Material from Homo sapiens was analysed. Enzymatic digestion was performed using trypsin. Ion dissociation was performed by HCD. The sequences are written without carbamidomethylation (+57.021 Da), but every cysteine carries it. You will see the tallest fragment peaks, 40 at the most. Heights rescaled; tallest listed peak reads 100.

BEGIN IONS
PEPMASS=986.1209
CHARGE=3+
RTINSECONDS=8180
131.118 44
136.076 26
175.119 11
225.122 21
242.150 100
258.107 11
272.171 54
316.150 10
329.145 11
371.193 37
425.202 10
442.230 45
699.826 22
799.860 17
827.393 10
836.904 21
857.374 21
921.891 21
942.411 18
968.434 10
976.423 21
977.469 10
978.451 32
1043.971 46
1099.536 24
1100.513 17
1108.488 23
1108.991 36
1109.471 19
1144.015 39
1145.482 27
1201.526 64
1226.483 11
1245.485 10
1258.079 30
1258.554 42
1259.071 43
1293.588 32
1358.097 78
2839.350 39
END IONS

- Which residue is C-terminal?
  The residue is arginine (R).

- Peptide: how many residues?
  Number of residues: 30.

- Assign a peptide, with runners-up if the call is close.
  1. LQEALDAEMLEDEAGGGGAGPGGACKAEPR (99%)

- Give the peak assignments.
  242.150 [b2+]; 1358.097 [y28++]; 1201.526 [y25++]; 272.171 [y2+]; 1043.971 [y22++]; 442.230 [b4+]; 1144.015 [y24++]; 371.193 [b3+]; 1108.991 [y23++ 13C]; 1293.588 [y27++]; 978.451 [y21++]; 1258.079 [y26++]; 1099.536 [y11+]; 1108.488 [y23++]; 699.826 [y16++]; 225.122 [b2-NH3+]; 857.374 [y19++]; 921.891 [y20++]; 799.860 [y18++]; 258.107 [internal QE]; 329.145 [internal QEA]; 175.119 [y1+]; 425.202 [b4-NH3+]

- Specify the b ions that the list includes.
  b2, b3 and b4.

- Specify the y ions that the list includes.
  y1, y2, y11, y16, y18, y19, y20, y21, y22, y23, y24, y25, y26, y27 and y28.

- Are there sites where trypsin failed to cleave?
  1, located after K26.